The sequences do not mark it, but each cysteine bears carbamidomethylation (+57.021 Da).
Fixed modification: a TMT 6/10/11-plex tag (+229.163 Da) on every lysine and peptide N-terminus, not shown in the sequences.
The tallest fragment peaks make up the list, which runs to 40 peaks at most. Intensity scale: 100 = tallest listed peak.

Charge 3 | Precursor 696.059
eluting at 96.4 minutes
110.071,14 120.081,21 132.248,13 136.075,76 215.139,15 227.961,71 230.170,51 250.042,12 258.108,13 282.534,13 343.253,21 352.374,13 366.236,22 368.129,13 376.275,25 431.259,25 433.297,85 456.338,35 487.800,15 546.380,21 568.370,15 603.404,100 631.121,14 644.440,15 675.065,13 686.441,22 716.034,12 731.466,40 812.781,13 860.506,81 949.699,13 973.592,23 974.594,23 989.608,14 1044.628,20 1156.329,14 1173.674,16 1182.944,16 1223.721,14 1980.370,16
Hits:
- ILFQELAEYM[+15.9949]GLGK: 0.99
Modified residues: oxidation on M10
Elemental formula: C91[13C]8H158N18[15N]2O26S
Share of listed intensity explained: 64%
Backbone bonds with an ion: 11 of 13
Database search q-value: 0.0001
Organism: Drosophila melanogaster
Residues the ladder does not order: Y9-G11
What each peak is:
110.071,14[none] 120.081,21[imm F] 132.248,13[none] 136.075,76[imm Y] 215.139,15[none] 227.961,71[none] 230.170,51[cleaved tag] 250.042,12[none] 258.108,13[internal QE] 282.534,13[none] 343.253,21[b1] 352.374,13[none] 366.236,22[none] 368.129,13[internal YM[+15.9949]G] 376.275,25[y1] 431.259,25[none] 433.297,85[y2] 456.338,35[b2] 487.800,15[none] 546.380,21[y3] 568.370,15[none] 603.404,100[b3] 631.121,14[none] 644.440,15[none] 675.065,13[none] 686.441,22[y5-CH4SO] 716.034,12[none] 731.466,40[b4] 812.781,13[none] 860.506,81[b5] 949.699,13[none] 973.592,23[b6] 974.594,23[b6 M+1] 989.608,14[none] 1044.628,20[b7] 1156.329,14[none] 1173.674,16[b8] 1182.944,16[none] 1223.721,14[none] 1980.370,16[none]

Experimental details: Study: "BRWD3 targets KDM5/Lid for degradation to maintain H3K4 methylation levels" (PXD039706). The biological source of the sample is Drosophila melanogaster. Recorded for this sample: material: embryos; time: 18-24 h after egg laying; extract: anti-HA immunoprecipitation; mixed conditions: BRWD3-HA IP and Oregon-R control IP, 3 replicates each. The peptides result from digestion with trypsin. MS/MS on Orbitrap Fusion, fragmentation by HCD.